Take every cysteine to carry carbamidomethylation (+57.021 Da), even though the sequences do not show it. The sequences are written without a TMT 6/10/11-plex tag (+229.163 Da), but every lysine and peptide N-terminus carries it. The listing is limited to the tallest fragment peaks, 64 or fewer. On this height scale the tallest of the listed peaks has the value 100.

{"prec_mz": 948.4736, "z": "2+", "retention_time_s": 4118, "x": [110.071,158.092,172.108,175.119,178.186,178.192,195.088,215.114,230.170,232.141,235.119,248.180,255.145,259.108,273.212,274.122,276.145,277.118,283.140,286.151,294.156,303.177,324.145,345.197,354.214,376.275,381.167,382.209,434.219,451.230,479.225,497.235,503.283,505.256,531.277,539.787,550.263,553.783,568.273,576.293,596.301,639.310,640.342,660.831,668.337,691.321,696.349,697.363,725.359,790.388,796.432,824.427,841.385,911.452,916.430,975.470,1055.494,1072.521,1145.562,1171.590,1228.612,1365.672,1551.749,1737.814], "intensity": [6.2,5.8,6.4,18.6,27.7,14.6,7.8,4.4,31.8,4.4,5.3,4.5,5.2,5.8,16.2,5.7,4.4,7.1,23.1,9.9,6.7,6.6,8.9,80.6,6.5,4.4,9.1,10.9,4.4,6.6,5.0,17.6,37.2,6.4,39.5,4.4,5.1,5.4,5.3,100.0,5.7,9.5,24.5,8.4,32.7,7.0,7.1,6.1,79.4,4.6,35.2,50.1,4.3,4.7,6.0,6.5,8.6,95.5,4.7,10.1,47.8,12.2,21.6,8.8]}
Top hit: DWHGVPGQVDAAMAGR
Reliability: near certain
Mods: only the fixed ones
Elemental formula: C79[13C]4H127N24[15N]O24S
Theoretical neutral mass: 1894.9311 Da
Precursor error: +0.8 ppm
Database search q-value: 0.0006
From protein: Vitronectin (VTN, P04004)
Residues: 338-353
Organism: Homo sapiens
Observed mass: 1894.933 Da
Order not shown by the fragments: G7-Q8
Fragment ions:
m/z 110.07: immonium H
m/z 158.09: y1-NH3
m/z 175.12: y1
m/z 195.09: int(HG)
m/z 215.11: y2-NH3
m/z 230.17: cleaved tag
m/z 232.14: y2
m/z 274.12: int(AAM)
m/z 283.14: int(PGQ)
m/z 286.15: y3-NH3
m/z 294.16: int(HGV)
m/z 303.18: y3
m/z 324.15: int(WH)
m/z 345.20: b1
m/z 381.17: int(WHG)
m/z 382.21: int(VPGQ)
m/z 434.22: y4
m/z 497.24: int(PGQVD)
m/z 503.28: a2
m/z 505.26: y5
m/z 531.28: b2
m/z 553.78: b8^2
m/z 568.27: int(PGQVDA)
m/z 576.29: y6
m/z 640.34: a3
m/z 660.83: b10^2
m/z 668.34: b3
m/z 691.32: y7
m/z 696.35: b11^2
m/z 697.36: a4
m/z 725.36: b4
m/z 790.39: y8
m/z 796.43: a5
m/z 824.43: b5
m/z 975.47: y10
m/z 1055.49: y11-NH3
m/z 1072.52: y11
m/z 1171.59: y12
m/z 1228.61: y13
m/z 1365.67: y14
m/z 1551.75: y15

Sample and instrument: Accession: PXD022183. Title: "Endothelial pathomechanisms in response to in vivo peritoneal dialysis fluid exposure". In terms of species, the sample is from Homo sapiens. Digestion protease: trypsin. Setup: Q Exactive, HCD.